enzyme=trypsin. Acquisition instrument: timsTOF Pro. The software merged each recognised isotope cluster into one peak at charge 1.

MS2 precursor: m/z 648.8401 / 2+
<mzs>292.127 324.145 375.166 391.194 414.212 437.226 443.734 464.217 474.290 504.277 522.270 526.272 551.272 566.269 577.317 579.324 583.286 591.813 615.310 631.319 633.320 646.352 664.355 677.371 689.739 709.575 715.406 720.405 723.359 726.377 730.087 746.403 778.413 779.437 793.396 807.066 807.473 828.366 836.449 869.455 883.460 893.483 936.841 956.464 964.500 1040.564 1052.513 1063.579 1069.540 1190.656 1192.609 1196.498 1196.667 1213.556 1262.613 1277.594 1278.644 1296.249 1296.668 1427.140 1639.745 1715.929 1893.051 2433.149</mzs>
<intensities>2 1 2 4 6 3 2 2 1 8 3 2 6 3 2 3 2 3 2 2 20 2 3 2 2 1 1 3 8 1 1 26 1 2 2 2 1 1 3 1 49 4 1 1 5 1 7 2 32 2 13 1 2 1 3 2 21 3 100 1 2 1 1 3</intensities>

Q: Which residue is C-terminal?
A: The residue is arginine (R).

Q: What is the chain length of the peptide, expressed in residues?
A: Its length is 10 residues.

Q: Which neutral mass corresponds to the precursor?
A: It is 1295.666 Da, since (m/z − 1.00728) × 2 gives that value.

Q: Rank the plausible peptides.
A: NLWHLEITDR
Probability: 99%

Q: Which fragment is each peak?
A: 391.194 y3, 504.277 y4, 633.320 y5, 746.403 y6, 883.460 y7, 1069.540 y8, 591.813 y9(2+), 414.212 b3, 551.272 b4, 664.355 b5, 793.396 b6, 615.310 y5-18, 1052.513 y8-17, 526.272 y8-18(2+), 1296.668 precursor, 324.145 internal WH, 437.226 internal LWH, 566.269 internal WHLE

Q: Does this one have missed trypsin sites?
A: None.

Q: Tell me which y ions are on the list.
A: y3, y4, y5, y6, y7, y8 and y9.

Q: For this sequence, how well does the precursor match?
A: Theory gives m/z 648.8384; the error is then +2.6 ppm.

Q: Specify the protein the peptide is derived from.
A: Serine/threonine-protein phosphatase 2A 55 kDa regulatory subunit B alpha isoform (Ppp2r2a, Q6P1F6), residues 201 to 210; number of other genes with the same peptide: 1.